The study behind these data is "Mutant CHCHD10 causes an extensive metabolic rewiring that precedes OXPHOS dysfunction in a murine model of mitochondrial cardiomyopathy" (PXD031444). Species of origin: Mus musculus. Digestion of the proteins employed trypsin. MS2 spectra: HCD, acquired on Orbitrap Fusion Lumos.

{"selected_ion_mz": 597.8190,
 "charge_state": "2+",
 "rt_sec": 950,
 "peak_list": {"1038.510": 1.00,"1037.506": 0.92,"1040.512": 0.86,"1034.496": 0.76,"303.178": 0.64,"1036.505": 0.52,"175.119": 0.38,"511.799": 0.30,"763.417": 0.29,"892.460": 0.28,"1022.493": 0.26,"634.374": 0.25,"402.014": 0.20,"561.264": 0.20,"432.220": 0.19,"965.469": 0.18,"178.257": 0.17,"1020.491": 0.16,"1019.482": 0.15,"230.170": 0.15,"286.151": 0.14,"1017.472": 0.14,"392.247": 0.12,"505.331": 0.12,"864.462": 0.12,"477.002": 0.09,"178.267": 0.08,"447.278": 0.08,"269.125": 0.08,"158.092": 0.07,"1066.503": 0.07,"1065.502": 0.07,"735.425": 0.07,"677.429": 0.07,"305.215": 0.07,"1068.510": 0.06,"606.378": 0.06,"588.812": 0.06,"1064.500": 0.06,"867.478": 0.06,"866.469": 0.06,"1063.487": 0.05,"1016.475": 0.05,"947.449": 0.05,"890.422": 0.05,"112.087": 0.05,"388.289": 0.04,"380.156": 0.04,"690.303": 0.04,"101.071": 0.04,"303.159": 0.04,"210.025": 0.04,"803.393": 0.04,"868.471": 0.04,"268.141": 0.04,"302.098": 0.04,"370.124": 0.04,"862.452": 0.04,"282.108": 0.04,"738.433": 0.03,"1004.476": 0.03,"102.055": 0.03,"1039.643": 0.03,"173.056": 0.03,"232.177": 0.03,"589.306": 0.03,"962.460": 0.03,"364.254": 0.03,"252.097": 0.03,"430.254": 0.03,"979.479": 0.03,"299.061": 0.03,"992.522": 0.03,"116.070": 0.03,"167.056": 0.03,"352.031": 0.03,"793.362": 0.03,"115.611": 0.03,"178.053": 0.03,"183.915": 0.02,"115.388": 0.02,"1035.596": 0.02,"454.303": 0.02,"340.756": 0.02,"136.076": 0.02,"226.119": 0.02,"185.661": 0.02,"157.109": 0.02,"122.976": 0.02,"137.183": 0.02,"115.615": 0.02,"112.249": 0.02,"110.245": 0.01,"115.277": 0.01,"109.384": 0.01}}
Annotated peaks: 175.12 = y1 +R, 303.18 = y2 +Q, 432.22 = y3 +E, 561.26 = y4 +E, 690.30 = y5 +E, 803.39 = y6 +L, 392.25 = b1 +[TMTpro]-S, 505.33 = b2 +L, 634.37 = b3 +E, 763.42 = b4 +E, 892.46 = b5 +E, 157.11 = y1-H2O, 158.09 = y1-NH3, 286.15 = y2-NH3, 364.25 = a1, 606.38 = a3, 735.43 = a4, 864.46 = a5, 588.81 = parent-H2O++, 589.31 = parent-NH3++, 101.07 = Imm-Q, 102.06 = Imm-E, 112.09 = Imm-R-NH3, 305.22 = cleaved tag
Peptide: [TMTpro]-SLEEEQR (confidence 99%)
Modified residues: a TMTpro tag on the N-terminus
Molecular formula: C43[13C]7H84N12[15N]2O19
Intensity explained: 30%
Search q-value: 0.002
From protein: Rho guanine nucleotide exchange factor 7 (Arhgef7, Q9ES28)
Location: 830-836
Species: Mus musculus
Precursor neutral mass: 1193.623 Da
Order not fixed by the main ion series: none